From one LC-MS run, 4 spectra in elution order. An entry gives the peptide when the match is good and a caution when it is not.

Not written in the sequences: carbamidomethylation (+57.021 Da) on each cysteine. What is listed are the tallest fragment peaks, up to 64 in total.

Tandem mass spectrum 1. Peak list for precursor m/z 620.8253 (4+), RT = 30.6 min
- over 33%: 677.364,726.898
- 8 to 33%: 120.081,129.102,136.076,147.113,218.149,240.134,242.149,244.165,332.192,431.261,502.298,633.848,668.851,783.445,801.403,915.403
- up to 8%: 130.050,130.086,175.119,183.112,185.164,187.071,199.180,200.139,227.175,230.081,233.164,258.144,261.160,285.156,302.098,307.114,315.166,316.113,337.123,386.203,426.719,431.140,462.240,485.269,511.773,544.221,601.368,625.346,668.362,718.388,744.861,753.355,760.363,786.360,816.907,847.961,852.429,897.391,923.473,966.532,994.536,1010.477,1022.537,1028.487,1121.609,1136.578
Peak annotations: 147.113 y1 | 218.149 y2 | 332.192 y3 | 431.261 y4 | 502.298 y5 | 601.368 y6 | 966.532 y10 | 633.848 y13++ | 677.364 y14++ | 726.898 y15++ | 783.445 y16++ | 847.961 y17++ | 258.144 b3 | 386.203 b4 | 485.269 b5 | 786.360 b8 | 915.403 b9 | 1028.487 b10 | 129.102 y1-H2O | 130.086 y1-NH3 | 200.139 y2-H2O | 315.166 y3-NH3 | 668.362 y14-H2O++ | 668.851 y14-NH3++ | 718.388 y15-NH3++ | 240.134 b3-H2O | 897.391 b9-H2O | 1010.477 b10-H2O | 187.071 internal-GE | 242.149 internal-IQ | 285.156 internal-NVA | 302.098 internal-DGE | 316.113 internal-GEE | 431.140 internal-DGEE
Ranking:
1) GSIQVDGEELVSGRSPGPNVAVNAK: very strong, 99%
Precursor error: +2.2 ppm
Share of listed intensity explained: 68%

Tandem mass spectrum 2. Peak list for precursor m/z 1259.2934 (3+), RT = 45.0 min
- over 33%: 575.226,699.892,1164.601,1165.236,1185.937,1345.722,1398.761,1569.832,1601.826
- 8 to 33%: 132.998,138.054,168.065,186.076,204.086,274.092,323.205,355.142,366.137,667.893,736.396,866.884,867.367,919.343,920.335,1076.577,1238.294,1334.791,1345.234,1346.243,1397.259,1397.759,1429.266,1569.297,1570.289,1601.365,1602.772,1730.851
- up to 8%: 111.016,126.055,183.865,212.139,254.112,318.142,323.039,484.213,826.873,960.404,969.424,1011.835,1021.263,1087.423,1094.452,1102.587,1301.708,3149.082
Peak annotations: 736.396 y6 | 1076.577 y9 | 1301.708 y11 | 1398.761 y12 | 699.892 y12++ | 1345.234 y24++ | 1429.266 y26++ | 318.142 b3 | 575.226 b5 | 919.343 b8 | 1087.423 b10 | 667.893 y12-CH4SO++ | 1397.259 y26-CH4SO++ | 323.205 internal-PPK | 355.142 internal-PPC | 1397.759 y26-CH4SO++ isotope
Ranking:
1) YGPPCPSCPAPEFLGGPSVFLFPPKPKDTLM[Oxidation]ISR: weak, 60%

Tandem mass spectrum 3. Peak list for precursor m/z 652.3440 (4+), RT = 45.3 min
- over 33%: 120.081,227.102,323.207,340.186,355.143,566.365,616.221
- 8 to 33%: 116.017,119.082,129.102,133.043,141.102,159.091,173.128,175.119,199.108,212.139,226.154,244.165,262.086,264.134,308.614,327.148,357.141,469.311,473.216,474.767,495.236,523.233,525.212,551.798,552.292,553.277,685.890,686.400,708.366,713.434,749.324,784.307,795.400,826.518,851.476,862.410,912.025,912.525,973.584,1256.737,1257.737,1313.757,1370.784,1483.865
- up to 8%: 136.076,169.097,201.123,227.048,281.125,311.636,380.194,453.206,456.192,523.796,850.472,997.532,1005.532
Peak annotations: 244.165 y2 | 469.311 y4 | 566.365 y5 | 713.434 y6 | 826.518 y7 | 973.584 y8 | 1256.737 y11 | 1313.757 y12 | 1370.784 y13 | 685.890 y13++ | 1483.865 y14 | 912.025 y17++ | 129.102 y1-H2O | 226.154 y2-H2O | 323.207 internal-PPK | 340.186 internal-PEL | 120.081 Imm-F | 133.043 Imm-C(cam) | 912.525 y17++ isotope | 1257.737 y11 isotope
Ranking:
1) [Acetyl]-CPRCPAPELLGGPSVFLFPPKPK: very strong, 99%
Precursor error: -3.1 ppm
Share of listed intensity explained: 40%
Likely also present: SLTIHWLPPISGVVYDR (3+), giving 175.119 y1 | 201.123 b2 | 453.206 y3 | 708.366 y6 | 795.400 y7 | 851.476 b7 | 1005.532 y9

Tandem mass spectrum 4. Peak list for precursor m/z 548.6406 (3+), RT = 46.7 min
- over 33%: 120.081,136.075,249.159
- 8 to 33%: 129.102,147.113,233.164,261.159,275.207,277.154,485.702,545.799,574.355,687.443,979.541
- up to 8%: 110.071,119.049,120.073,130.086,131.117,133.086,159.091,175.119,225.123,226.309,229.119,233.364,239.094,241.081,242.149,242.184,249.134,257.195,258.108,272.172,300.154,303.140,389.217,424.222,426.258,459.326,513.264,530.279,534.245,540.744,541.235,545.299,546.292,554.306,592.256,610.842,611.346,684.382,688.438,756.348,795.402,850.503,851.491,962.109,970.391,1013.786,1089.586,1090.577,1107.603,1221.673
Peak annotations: 147.113 y1 | 275.207 y2 | 459.326 y4 | 574.355 y5 | 687.443 y6 | 850.503 y7 | 979.541 y8 | 1107.603 y9 | 554.306 y9++ | 610.842 y10++ | 684.382 y11++ | 277.154 b2 | 424.222 b3 | 129.102 y1-H2O | 130.086 y1-NH3 | 257.195 y2-H2O | 1089.586 y9-H2O | 1090.577 y9-NH3 | 545.299 y9-H2O++ | 545.799 y9-NH3++ | 249.159 a2 | 229.119 internal-LD | 233.164 internal-LF-CO | 242.149 internal-LQ | 242.184 internal-IK | 258.108 internal-QE | 261.159 internal-LF | 300.154 internal-LDA | 389.217 internal-FLQ | 120.081 Imm-F | 136.075 Imm-Y | 611.346 y10++ isotope
Ranking:
1) YLFLQEYLDAIKK: very strong, 99%
Precursor error: +1.8 ppm
Share of listed intensity explained: 84%

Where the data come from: This one is from Homo sapiens. Fragmentation was carried out by HCD.